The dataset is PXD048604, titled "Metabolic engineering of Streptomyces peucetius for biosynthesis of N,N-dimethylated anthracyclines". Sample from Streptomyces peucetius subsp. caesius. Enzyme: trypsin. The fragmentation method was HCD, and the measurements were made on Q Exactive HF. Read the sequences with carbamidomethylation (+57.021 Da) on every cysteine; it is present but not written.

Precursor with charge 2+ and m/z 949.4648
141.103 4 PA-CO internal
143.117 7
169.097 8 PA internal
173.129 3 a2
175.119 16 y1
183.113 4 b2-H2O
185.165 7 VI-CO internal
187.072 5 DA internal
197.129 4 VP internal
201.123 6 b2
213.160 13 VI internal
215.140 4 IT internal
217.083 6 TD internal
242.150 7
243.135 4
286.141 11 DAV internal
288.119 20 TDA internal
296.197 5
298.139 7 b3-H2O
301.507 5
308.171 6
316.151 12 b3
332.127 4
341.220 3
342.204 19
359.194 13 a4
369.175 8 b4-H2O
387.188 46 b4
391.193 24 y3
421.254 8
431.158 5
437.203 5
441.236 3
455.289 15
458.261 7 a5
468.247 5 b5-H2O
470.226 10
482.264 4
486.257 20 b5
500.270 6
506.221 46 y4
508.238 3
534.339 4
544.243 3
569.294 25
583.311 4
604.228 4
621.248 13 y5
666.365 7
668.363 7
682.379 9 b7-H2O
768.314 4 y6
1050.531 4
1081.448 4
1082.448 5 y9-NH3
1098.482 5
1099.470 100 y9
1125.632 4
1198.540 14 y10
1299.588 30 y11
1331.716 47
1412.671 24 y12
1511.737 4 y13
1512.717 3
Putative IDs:
1. VTDAVITVPAYFN(deam)DSER: almost certain, 99%
Mods: deamidation on N13
Monoisotopic mass: 1896.9105 Da
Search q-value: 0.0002
Protein match: Chaperone protein DnaK (dnaK, A0ABY6IB50)
Residues: 111-127
Taxon: Streptomyces peucetius
Measured neutral mass: 1896.915 Da